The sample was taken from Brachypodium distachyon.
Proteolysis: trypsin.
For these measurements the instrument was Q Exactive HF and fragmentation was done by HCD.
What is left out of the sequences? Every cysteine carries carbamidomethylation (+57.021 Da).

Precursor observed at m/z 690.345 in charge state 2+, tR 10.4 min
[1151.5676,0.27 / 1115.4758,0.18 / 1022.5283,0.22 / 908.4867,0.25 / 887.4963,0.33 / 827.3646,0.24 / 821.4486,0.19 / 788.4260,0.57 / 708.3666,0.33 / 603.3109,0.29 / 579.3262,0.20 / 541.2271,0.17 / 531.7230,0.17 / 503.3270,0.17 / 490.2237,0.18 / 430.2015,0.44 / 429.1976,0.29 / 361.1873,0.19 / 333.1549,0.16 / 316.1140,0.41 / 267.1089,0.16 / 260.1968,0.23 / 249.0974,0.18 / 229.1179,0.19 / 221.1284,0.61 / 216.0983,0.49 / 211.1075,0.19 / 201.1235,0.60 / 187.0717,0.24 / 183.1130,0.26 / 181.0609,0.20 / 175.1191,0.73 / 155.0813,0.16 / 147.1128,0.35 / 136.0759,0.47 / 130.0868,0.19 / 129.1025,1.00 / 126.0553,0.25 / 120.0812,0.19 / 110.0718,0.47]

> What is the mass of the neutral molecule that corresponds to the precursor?
1378.675 Da, obtained as 2 × (m/z − 1.00728).

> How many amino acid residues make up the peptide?
A total of 11 residues.

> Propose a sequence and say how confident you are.
EVENSIEEFKR
Estimated confidence: 99%
Not ruled out: none in contention

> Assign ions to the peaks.
y1	175.1191
y4	579.3262
y5	708.3666
y6	821.4486
y7	908.4867
y8	1022.5283
y9	1151.5676
b2	229.1179
b2-H2O	211.1075
b5-H2O	541.2271
a2	201.1235
imm(F)	120.0812
Apparently also in the isolation window: M(+15.99)SGGDHIHAGTVVGKLEGER [z=3] - y4 490.2237, y5 603.3109, y7 788.4260, y8 887.4963